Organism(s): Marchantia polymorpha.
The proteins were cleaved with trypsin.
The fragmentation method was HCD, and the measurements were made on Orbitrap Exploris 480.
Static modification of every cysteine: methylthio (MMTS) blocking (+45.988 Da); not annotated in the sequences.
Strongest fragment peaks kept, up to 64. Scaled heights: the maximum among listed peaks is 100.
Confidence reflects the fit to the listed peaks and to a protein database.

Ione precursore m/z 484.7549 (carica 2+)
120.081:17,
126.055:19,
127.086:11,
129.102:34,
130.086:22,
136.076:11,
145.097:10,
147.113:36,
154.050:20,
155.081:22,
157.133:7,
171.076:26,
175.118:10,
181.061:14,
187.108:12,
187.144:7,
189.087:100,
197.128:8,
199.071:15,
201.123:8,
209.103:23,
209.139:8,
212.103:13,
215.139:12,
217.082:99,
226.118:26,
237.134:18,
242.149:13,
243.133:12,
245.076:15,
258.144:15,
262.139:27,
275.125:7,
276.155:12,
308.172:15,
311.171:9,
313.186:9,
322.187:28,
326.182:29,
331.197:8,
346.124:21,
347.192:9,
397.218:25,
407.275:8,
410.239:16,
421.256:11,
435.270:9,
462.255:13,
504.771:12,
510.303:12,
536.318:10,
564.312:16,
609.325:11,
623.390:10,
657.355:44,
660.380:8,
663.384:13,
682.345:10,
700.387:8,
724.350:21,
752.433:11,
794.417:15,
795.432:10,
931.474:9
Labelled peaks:
326.182  y3 +HVA
397.218  y4 +A
510.303  y5 +I
623.390  y6 +L
752.433  y7 +E
217.082  b2 +SE
346.124  b3 +E
308.172  y3-H2O
199.071  b2-H2O
189.087  a2
322.187  int. IAH
421.256  int. IAHV
435.270  int. LIAH
Leading candidate: SEELIAHVA - 99%
Share of listed intensity explained: 34%
Backbone bonds with an ion: 5 of 8
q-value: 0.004
Observed mass: 967.495 Da
Termini: one end was not made by the enzyme
Stretches of unproven order: S1-E2, H7-A9